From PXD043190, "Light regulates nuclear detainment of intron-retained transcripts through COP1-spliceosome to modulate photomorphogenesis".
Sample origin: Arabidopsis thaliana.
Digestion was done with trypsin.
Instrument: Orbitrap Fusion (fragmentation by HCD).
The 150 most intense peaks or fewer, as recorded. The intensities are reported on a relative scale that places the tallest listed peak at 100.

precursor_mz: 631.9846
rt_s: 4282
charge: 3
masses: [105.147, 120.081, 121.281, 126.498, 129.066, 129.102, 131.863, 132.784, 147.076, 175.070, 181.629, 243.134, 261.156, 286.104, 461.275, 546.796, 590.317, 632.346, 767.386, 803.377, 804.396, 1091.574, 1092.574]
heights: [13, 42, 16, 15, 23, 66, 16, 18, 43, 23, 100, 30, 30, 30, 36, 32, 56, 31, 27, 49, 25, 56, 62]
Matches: {"SSEEEKLPSGFLETVNK": 0.90}
Share of listed intensity explained: 62% | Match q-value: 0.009 | Neutral mass: 1892.932 Da | Order taken from the database: E3-L7, P8-L12, T14-V15, N16-K17
Assignments:
120.081	Imm-F
129.102	y1-H2O
147.076	a2
175.070	b2
243.134	int. LE
261.156	y2
286.104	b3-H2O
461.275	y4
590.317	y5
803.377	b7
1091.574	y10
1092.574	y10 13C